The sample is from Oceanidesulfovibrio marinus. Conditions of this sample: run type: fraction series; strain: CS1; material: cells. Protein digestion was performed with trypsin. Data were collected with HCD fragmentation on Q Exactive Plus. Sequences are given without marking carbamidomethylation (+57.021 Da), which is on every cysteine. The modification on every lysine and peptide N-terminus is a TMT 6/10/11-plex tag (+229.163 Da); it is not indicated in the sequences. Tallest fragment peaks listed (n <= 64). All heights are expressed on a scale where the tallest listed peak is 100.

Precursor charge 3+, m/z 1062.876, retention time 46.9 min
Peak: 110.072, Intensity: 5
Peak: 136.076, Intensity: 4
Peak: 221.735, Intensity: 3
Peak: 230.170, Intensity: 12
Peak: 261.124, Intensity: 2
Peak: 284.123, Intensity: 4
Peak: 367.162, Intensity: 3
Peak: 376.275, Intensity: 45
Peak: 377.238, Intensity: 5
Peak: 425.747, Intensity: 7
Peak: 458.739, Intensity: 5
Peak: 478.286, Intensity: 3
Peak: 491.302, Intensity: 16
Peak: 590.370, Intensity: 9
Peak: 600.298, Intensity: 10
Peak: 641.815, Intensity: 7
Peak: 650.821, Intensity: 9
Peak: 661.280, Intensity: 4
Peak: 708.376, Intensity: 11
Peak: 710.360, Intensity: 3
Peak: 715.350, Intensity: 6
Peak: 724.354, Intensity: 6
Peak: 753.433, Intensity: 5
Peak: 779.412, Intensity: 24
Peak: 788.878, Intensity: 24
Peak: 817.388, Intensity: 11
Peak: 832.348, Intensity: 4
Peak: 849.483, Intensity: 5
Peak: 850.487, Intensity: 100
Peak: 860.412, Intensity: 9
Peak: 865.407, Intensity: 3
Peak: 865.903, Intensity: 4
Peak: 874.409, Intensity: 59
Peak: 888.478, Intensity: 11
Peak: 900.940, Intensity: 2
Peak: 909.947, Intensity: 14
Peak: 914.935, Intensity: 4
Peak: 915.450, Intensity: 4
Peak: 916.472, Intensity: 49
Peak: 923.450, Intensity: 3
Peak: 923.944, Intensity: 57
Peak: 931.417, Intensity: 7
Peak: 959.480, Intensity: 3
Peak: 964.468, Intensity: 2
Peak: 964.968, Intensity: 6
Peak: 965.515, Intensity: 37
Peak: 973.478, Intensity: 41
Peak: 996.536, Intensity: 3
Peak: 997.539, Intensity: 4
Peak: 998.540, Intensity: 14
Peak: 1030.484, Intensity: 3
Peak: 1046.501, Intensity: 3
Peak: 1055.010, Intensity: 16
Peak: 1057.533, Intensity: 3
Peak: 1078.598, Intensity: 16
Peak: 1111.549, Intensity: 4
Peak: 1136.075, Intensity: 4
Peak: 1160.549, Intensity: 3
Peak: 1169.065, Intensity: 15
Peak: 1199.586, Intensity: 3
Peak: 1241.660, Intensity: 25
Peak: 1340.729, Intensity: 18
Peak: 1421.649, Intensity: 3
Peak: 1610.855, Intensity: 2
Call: FTTEAHPGETFEGNVVYIDPYVDK
Reliability: confident, 99%
Elemental formula: C141[13C]8H218N30[15N]2O45
Monoisotopic mass: 3185.5963 Da
Bonds covered: 20 of 23
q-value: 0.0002
Precursor neutral mass: 3185.606 Da
Peak annotations:
  110.072 imm. H
  136.076 imm. Y
  230.170 tag ion
  261.124 int. PY
  284.123 int. PGE
  376.275 y1
  377.238 b1
  425.747 y5^2
  458.739 b6^2
  478.286 b2
  491.302 y2
  590.370 y3
  600.298 b9^2
  641.815 b10-H2O^2
  650.821 b10^2
  661.280 int. PGETFE
  708.376 b4
  715.350 b11-H2O^2
  724.354 b11^2
  753.433 y4
  779.412 b5
  788.878 b12^2
  817.388 b13^2
  850.487 y5
  865.407 b14-H2O^2
  865.903 b14-NH3^2
  874.409 b14^2
  888.478 a6
  914.935 b15-H2O^2
  916.472 b6
  923.944 b15^2
  964.468 b16-H2O^2
  964.968 b16-NH3^2
  965.515 y6
  973.478 b16^2
  1046.501 b17-NH3^2
  1055.010 b17^2
  1078.598 y7
  1111.549 b18^2
  1136.075 y18^2
  1160.549 b19-NH3^2
  1169.065 b19^2
  1199.586 b9
  1241.660 y8
  1340.729 y9
  1610.855 y12